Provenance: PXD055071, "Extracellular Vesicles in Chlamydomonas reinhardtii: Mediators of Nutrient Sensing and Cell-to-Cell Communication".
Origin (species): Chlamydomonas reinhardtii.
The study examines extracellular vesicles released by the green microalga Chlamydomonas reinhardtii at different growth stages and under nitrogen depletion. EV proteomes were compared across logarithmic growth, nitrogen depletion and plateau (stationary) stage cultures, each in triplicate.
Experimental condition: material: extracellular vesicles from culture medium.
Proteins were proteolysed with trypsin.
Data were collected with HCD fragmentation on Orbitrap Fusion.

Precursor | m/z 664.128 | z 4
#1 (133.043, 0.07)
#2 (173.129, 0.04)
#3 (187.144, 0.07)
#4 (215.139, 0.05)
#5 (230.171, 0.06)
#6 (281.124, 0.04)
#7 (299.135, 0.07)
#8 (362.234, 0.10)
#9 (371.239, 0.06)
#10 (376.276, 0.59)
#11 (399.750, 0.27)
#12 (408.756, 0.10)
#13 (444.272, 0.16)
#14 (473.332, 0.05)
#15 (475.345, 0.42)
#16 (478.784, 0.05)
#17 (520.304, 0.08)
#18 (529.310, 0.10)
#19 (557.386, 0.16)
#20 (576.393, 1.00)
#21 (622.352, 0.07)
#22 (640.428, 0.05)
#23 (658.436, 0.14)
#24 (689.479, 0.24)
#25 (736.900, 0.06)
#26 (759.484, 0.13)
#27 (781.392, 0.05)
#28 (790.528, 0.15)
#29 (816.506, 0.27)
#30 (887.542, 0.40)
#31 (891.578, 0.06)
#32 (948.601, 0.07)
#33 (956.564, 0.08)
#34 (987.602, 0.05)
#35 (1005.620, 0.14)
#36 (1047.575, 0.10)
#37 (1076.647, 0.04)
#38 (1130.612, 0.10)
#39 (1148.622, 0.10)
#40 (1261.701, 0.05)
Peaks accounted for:
m/z 376.276: y1 +K[TMT6plex]
m/z 475.345: y2 +V
m/z 576.393: y3 +T
m/z 689.479: y4 +I
m/z 790.528: y5 +T
m/z 891.578: y6 +T
m/z 948.601: y7 +G
m/z 1005.620: y8 +G
m/z 1076.647: y9 +A
m/z 557.386: b3 +[TMT6plex]-TLL
m/z 658.436: b4 +T
m/z 759.484: b5 +T
m/z 816.506: b6 +G
m/z 887.542: b7 +A
m/z 1047.575: b8 +C[Carbamidomethyl]
m/z 1148.622: b9 +T
m/z 1261.701: b10 +L
m/z 987.602: y8-H2O
m/z 640.428: b4-H2O
m/z 1130.612: b9-H2O
m/z 187.144: internal LT-CO
m/z 215.139: internal LT
m/z 133.043: imm. C(cam)
m/z 230.171: intact tag
Peptide: [TMT6plex]-TLLTTGAC[Carbamidomethyl]TLGTASAGGTTITVK[TMT6plex] (almost certain)
Modified residues: a TMT 6/10/11-plex tag on the N-terminus, carbamidomethylation on C8 and a TMT 6/10/11-plex tag on K23
Calculated mass: 2652.4774 Da
Backbone bonds with an ion: 17 of 22
Precursor neutral mass: 2652.483 Da